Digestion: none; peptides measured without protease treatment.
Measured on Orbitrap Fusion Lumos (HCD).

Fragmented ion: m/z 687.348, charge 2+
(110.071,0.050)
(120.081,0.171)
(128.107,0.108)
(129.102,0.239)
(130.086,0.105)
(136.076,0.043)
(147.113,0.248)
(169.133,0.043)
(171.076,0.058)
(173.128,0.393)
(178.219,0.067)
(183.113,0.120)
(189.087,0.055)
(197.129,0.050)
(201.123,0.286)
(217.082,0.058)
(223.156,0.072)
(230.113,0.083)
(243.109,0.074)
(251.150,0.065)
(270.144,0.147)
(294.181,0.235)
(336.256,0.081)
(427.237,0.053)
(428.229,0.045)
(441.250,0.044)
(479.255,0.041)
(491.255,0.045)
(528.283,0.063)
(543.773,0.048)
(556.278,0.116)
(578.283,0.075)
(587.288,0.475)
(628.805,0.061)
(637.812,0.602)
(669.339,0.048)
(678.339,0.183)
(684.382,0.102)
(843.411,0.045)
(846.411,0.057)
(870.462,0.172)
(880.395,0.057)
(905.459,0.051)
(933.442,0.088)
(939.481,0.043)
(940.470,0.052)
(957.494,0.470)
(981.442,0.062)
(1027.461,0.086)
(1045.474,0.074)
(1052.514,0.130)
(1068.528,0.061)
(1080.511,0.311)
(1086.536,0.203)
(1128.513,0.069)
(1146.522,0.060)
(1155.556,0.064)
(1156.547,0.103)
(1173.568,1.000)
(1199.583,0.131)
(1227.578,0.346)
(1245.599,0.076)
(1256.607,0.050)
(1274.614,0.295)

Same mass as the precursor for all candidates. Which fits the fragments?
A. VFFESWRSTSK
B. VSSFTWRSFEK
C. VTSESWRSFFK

C - VTSESWRSFFK. b and y ions matched: 4 for A, 4 for B and 19 for C.

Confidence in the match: very high, 99%
Fragment ions:
imm(F)	120.08
y1-H2O	129.10
y1-NH3	130.09
y1	147.11
TS-H2O internal	171.08
a2	173.13
b2-H2O	183.11
TS internal	189.09
b2	201.12
SE internal	217.08
b3-H2O	270.14
y2	294.18
y3	441.25
y7 2+	479.26
y4	528.28
y8 2+	543.77
y9-H2O 2+	578.28
y9 2+	587.29
y10-H2O 2+	628.81
y10 2+	637.81
p-H2O 2+	678.34
y5	684.38
b7	846.41
y6	870.46
b8	933.44
y7-H2O	939.48
y7-NH3	940.47
y7	957.49
a9	1052.51
y8-H2O	1068.53
b9	1080.51
y8	1086.54
y9-H2O	1155.56
y9-NH3	1156.55
y9	1173.57
a10	1199.58
b10	1227.58
y10-H2O	1256.61
y10	1274.61